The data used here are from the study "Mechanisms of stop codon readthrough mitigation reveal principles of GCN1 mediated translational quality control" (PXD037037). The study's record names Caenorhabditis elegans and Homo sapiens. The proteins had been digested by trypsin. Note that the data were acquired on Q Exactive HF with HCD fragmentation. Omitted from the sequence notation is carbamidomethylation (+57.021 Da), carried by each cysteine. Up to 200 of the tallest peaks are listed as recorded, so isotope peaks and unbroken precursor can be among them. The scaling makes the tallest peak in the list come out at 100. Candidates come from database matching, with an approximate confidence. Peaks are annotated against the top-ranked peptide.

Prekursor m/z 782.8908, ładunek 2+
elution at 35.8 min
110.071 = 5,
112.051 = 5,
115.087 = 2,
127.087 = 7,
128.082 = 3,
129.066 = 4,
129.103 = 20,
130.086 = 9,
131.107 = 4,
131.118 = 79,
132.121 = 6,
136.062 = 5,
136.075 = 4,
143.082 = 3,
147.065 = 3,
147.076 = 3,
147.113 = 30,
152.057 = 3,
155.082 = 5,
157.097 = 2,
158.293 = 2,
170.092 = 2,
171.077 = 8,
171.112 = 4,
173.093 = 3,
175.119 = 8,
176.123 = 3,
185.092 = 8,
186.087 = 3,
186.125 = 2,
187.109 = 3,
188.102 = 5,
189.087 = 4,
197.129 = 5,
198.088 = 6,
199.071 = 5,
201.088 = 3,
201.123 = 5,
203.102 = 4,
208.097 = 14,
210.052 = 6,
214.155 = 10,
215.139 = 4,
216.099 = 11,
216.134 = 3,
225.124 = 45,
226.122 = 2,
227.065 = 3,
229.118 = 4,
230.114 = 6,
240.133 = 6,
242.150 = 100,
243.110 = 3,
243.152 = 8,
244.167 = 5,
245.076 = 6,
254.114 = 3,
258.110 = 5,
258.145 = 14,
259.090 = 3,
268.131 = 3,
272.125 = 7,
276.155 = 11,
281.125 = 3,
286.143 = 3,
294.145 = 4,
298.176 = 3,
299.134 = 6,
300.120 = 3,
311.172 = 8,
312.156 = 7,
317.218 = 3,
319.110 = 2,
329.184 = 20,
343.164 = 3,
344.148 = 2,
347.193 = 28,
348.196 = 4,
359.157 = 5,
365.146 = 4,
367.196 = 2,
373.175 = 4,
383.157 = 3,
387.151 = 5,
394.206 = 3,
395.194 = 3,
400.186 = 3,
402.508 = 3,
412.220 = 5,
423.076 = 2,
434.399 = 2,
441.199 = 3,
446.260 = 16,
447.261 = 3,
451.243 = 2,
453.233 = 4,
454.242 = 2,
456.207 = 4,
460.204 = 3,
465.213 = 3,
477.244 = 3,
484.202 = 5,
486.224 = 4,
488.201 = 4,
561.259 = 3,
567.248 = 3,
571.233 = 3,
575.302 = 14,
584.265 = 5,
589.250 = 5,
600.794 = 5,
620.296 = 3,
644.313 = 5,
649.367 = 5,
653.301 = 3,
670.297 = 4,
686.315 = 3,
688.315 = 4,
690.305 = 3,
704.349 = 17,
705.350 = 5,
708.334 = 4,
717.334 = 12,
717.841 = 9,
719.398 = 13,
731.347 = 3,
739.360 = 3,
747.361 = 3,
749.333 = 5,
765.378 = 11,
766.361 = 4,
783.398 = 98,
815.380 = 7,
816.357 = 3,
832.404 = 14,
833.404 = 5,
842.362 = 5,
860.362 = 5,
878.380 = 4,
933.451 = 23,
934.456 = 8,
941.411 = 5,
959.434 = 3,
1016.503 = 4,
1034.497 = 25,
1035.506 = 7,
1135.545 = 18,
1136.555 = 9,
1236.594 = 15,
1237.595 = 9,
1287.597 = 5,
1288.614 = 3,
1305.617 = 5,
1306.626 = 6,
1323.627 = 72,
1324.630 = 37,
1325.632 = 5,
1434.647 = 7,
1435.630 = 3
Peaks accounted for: 147.113: y1 +K, 276.155: y2 +E, 347.193: y3 +A, 446.260: y4 +V, 575.302: y5 +E, 704.349: y6 +E, 832.404: y7 +Q, 933.451: y8 +T, 1034.497: y9 +T, 1135.545: y10 +T, 1236.594: y11 +T, 1323.627: y12 +S, 242.150: b2 +IQ, 329.184: b3 +S, 129.103: y1-H2O, 130.086: y1-NH3, 258.145: y2-H2O, 815.380: y7-NH3, 1305.617: y12-H2O, 1434.647: y13-NH3, 717.334: y13-H2O++, 225.124: b2-NH3, 311.172: b3-H2O, 312.156: b3-NH3, 412.220: b4-H2O, 214.155: a2, 171.077: internal ST-H2O, 171.112: internal VA, 173.093: internal AE-CO, 185.092: internal TT-H2O, 188.102: internal QS-CO, 189.087: internal ST, 198.088: internal QS-H2O, 201.088: internal AE, 201.123: internal EV-CO, 203.102: internal TT, 216.099: internal QS, 229.118: internal EV, 230.114: internal TQ, 258.110: internal QE, 259.090: internal EE, 359.157: internal TQE, 387.151: internal QEE, 460.204: internal TTQE, 488.201: internal TQEE, 243.152: b2 isotope, 348.196: y3 isotope, 447.261: y4 isotope, 705.350: y6 isotope, 717.841: y13-H2O++ isotope, 833.404: y7 isotope, 934.456: y8 isotope, 1035.506: y9 isotope, 1136.555: y10 isotope, 1237.595: y11 isotope, 1306.626: y12-H2O isotope, 1324.630: y12 isotope, 1325.632: y12 2nd isotope
First choice: IQSTTTTQEEVAEK
ID confidence: confident
Other contenders: none
Mass error: +2.7 ppm
Matched intensity: 57%
Cleavages seen: 12 of 13
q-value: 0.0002
Source protein: WD_REPEATS_REGION domain-containing protein (CELE_T02H6.1, A9D0C6)
Protein positions: 93-106
Protein's organism: Caenorhabditis elegans